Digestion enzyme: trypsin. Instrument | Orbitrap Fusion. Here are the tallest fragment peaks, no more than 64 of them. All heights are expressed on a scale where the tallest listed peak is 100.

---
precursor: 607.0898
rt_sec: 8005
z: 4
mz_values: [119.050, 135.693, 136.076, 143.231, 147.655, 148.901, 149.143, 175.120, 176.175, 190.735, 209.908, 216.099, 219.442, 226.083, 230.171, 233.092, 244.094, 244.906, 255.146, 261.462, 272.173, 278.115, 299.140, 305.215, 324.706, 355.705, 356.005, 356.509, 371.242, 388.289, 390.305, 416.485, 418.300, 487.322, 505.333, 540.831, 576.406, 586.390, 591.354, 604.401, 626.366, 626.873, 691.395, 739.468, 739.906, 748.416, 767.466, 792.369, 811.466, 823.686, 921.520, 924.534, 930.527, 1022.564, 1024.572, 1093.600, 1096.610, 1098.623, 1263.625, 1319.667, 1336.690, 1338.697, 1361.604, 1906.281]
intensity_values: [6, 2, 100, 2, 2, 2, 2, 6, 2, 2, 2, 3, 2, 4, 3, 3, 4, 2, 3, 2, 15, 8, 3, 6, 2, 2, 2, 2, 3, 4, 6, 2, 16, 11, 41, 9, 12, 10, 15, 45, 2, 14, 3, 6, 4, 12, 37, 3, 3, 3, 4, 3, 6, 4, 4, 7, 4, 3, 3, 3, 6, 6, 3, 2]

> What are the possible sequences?
[TMTpro]-ISVYYNEATGGK[TMTpro]YVPR, firm

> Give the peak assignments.
imm. Y 136.076
b3 604.401
b2 505.333
b4 767.466
b1 418.300
y2 272.173
y8²⁺ 591.354
y9²⁺ 626.873
y11²⁺ 748.416
a3 576.406
b2-H2O 487.322
b3-H2O 586.390
y7²⁺ 540.831
int. YN 278.115
y1 175.120
a1 390.305
a4 739.468
b5 930.527
whole tag 305.215
int. NE 244.094
y11-NH3²⁺ 739.906
int. NE-H2O 226.083
y10²⁺ 691.395
int. TGG 216.099
y3 371.242
y2-NH3 255.146

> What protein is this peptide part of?
Tubulin beta-5 chain (Tubb5, P99024), residues 47 to 62.